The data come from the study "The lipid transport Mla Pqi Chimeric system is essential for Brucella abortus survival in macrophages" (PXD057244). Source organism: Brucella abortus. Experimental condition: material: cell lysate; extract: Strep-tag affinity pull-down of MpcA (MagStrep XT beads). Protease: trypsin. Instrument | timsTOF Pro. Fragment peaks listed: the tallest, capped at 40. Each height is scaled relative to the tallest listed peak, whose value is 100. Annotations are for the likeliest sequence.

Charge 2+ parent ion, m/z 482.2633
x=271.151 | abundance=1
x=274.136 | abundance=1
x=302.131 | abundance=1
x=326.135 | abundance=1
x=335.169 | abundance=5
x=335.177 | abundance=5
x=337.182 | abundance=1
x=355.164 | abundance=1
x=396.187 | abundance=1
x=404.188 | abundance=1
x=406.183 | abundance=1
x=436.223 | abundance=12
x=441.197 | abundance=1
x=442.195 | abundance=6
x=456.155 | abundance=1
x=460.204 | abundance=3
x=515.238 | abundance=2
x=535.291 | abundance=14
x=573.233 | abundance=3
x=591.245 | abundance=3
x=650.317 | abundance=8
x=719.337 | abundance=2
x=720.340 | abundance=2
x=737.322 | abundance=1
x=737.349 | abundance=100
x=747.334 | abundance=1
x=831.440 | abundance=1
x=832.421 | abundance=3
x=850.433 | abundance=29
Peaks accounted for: y3+ = 335.177, y4+ = 436.223, y5+ = 535.291, y6+ = 650.317, y7-H2O+ = 719.337, y7+ = 737.349, y8-H2O+ = 832.421, y8+ = 850.433
Proposed peptides:
1. LLSDVTGMK, probability 0.99
Formula: C41H74N10O14S
Calculated mass: 962.5107 Da
Intensity explained: 81%
Bonds covered: 6 of 8
From protein: ParB, chromosome partitioning protein ParB (parB, Q57AK0)
Residues: 254-262
Protein's organism: Brucella abortus
Observed mass: 962.512 Da
Residues whose order the peaks leave open: G7-K9